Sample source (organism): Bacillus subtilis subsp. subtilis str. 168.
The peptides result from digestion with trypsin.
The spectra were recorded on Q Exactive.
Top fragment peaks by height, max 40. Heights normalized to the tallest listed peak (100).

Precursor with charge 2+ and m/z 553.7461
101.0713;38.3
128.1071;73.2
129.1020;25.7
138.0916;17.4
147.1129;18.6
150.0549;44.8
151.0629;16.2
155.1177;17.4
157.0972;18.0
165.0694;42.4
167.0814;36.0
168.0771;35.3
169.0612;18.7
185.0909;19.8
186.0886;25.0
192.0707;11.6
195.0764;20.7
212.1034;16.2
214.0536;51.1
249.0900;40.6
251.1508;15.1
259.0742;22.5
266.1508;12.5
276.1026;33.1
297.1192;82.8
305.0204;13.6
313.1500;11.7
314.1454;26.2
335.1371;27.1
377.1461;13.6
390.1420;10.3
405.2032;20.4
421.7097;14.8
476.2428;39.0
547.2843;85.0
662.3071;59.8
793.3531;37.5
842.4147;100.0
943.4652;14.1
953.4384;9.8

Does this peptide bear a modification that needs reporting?
No, nothing to report.

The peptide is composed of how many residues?
10 residues in total.

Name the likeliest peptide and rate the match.
#1 QGQMDAATER: 99%

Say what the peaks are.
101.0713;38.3 a1
128.1071;73.2 ?
129.1020;25.7 ?
138.0916;17.4 ?
147.1129;18.6 ?
150.0549;44.8 ?
151.0629;16.2 ?
155.1177;17.4 ?
157.0972;18.0 ?
165.0694;42.4 ?
167.0814;36.0 ?
168.0771;35.3 b2-H2O
169.0612;18.7 b2-NH3
185.0909;19.8 ?
186.0886;25.0 b2
192.0707;11.6 ?
195.0764;20.7 ?
212.1034;16.2 ?
214.0536;51.1 ?
249.0900;40.6 ?
251.1508;15.1 ?
259.0742;22.5 ?
266.1508;12.5 ?
276.1026;33.1 ?
297.1192;82.8 b3-NH3
305.0204;13.6 ?
313.1500;11.7 ?
314.1454;26.2 b3
335.1371;27.1 ?
377.1461;13.6 ?
390.1420;10.3 ?
405.2032;20.4 y3
421.7097;14.8 ?
476.2428;39.0 y4
547.2843;85.0 y5
662.3071;59.8 y6
793.3531;37.5 y7
842.4147;100.0 ?
943.4652;14.1 ?
953.4384;9.8 ?